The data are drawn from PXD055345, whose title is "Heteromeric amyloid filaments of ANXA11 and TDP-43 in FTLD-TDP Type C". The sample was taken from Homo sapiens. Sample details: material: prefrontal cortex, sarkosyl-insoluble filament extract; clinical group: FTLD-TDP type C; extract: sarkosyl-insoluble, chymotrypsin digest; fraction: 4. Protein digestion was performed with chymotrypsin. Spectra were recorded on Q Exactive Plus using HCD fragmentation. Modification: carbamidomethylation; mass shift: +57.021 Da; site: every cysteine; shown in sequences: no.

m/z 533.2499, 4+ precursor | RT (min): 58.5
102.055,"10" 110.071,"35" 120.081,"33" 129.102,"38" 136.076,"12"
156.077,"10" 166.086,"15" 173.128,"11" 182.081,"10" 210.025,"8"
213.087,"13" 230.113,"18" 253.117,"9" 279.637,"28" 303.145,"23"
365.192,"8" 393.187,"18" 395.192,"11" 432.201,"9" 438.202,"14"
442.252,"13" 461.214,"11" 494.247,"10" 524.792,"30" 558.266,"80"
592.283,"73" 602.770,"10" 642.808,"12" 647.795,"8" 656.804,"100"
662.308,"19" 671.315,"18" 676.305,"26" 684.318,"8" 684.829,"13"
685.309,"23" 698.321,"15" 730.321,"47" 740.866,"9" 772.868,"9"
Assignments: 102.055 [imm E]; 110.071 [imm H]; 120.081 [imm F]; 166.086 [y1]; 279.637 [y5(2+)]; 303.145 [y2]; 393.187 [internal-PGTH]; 395.192 [b10(3+)]; 438.202 [b11(3+)]; 461.214 [y4]; 558.266 [y5]; 592.283 [b10(2+)]; 647.795 [b11-18(2+)]; 656.804 [b11(2+)]; 730.321 [b12(2+)]
Sequence: RHPEARSSFDEM[Oxidation]LPGTHF, high
Mods: oxidation on M12
Molecular formula: C92H136N28O29S
Mass error: -2.1 ppm
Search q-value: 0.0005
Protein: 2-oxoglutarate dehydrogenase complex component E1 (OGDH, Q02218)
Protein positions: 864-881
Taxon: Homo sapiens
Observed mass: 2128.970 Da
Order not fixed by the main ion series: R1-D10, G15-T16